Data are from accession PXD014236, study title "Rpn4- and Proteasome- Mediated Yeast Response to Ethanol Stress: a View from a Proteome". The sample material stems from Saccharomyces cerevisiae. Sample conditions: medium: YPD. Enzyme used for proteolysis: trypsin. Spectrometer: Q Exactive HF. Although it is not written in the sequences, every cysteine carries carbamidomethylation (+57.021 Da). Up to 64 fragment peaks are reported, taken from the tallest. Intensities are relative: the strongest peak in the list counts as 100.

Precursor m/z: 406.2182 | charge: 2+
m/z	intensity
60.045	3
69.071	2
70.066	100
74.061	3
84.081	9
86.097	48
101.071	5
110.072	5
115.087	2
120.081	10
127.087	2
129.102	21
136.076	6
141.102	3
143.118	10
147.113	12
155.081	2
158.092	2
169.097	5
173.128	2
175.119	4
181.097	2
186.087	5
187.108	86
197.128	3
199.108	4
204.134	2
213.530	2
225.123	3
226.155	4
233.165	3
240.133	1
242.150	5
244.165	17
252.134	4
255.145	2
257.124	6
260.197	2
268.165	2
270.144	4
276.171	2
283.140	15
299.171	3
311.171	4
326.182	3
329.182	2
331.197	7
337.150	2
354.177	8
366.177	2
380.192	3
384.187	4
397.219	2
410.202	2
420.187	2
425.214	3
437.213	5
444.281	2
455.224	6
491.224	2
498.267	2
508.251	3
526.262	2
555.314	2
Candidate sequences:
1) TPANAAVPA (prob. 0.99)
Calculated monoisotopic mass: 810.4236 Da
Precursor mass error: -2.1 ppm
Intensity explained: 56%
Cleavages seen: 6 of 8
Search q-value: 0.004
Protein's organism: Saccharomyces cerevisiae
Cleavage: one end was not made by the enzyme
Assigned peaks: [(187.108, "y2 +PA"), (199.108, "b2 +TP"), (270.144, "b3 +A"), (384.187, "b4 +N"), (455.224, "b5 +A"), (526.262, "b6 +A"), (169.097, "y2-H2O"), (268.165, "y3-H2O"), (181.097, "b2-H2O"), (252.134, "b3-H2O"), (366.177, "b4-H2O"), (437.213, "b5-H2O"), (508.251, "b6-H2O"), (74.061, "a1"), (242.150, "a3"), (498.267, "a6"), (158.092, "AN-CO internal"), (186.087, "AN internal"), (197.128, "VP internal"), (257.124, "ANA internal"), (283.140, "PAN internal"), (354.177, "PANA internal"), (425.214, "PANAA internal"), (70.066, "imm. P")]